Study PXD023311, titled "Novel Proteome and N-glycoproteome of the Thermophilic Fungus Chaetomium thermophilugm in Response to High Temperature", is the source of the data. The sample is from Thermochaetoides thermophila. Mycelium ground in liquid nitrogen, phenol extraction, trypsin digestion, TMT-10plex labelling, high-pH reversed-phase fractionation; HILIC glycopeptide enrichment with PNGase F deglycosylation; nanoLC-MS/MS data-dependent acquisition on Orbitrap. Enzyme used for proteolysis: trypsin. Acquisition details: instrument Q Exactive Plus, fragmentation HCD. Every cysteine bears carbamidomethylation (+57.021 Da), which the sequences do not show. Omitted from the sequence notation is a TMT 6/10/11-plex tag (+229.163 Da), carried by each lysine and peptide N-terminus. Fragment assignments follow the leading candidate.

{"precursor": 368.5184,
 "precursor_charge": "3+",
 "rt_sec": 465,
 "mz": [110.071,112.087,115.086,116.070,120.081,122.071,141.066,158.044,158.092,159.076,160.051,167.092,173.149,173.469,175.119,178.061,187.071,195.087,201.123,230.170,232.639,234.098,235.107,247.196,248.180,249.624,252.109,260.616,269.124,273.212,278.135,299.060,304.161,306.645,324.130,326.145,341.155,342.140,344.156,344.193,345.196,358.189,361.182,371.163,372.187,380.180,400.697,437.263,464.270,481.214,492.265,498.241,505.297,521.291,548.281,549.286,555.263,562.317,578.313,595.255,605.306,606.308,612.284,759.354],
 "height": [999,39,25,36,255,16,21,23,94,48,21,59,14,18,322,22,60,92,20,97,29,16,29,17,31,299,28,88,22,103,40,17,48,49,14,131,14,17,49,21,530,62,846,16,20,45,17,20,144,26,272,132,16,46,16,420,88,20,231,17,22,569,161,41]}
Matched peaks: immonium H at 110.071, immonium R-NH3 at 112.087, immonium F at 120.081, y1-NH3 at 158.092, internal GE-CO at 159.076, internal GH-CO at 167.092, y1 at 175.119, internal GE at 187.071, internal GH at 195.087, cleaved tag at 230.170, y4++ at 249.624, internal GGH at 252.109, y5++ at 278.135, y2 at 304.161, y6++ at 306.645, internal HGE at 324.130, y3-NH3 at 344.156, b1 at 345.196, y3 at 361.182, b5++ at 372.187, y7++ at 380.180, b6++ at 400.697, a2 at 464.270, y4-NH3 at 481.214, b2 at 492.265, y4 at 498.241, a3 at 521.291, b3 at 549.286, y5 at 555.263, a4 at 578.313, y6-NH3 at 595.255, b4 at 606.308, y6 at 612.284, y7 at 759.354
Putative peptide: DFGGHGER
Posterior probability: 99%
Modifications: only the fixed ones
Chemical formula: C44[13C]4H71N14[15N]O15
Theoretical neutral mass: 1102.5359 Da
Error: -2.3 ppm
Matched intensity: 87%
Bonds covered: 7 of 7
Organism: Chaetomium thermophilum
Neutral mass: 1102.533 Da
Order taken from the database: none